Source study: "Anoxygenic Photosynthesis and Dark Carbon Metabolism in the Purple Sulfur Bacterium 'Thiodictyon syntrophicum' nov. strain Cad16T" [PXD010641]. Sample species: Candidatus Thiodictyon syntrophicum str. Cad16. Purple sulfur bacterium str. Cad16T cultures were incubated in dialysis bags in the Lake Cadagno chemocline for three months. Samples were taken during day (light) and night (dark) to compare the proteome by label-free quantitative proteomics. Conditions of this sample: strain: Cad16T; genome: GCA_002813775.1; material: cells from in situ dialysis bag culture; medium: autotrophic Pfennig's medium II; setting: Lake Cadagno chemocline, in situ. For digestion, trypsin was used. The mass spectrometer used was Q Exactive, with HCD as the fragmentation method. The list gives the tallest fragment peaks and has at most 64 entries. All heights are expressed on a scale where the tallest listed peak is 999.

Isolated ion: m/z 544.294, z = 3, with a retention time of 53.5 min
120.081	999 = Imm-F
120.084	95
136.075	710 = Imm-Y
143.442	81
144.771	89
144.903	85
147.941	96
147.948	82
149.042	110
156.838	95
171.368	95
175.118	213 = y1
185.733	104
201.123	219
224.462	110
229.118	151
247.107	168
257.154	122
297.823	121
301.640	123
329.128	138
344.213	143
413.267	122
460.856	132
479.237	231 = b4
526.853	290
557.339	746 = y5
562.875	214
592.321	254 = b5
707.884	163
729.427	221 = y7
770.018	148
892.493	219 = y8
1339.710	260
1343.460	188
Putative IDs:
1. HQVNIFYTAPTAIR (90%)
Elemental formula: C75H115N21O20
Matched intensity: 49%
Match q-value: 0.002
Protein's organism: Candidatus Thiodictyon
Measured neutral mass: 1629.860 Da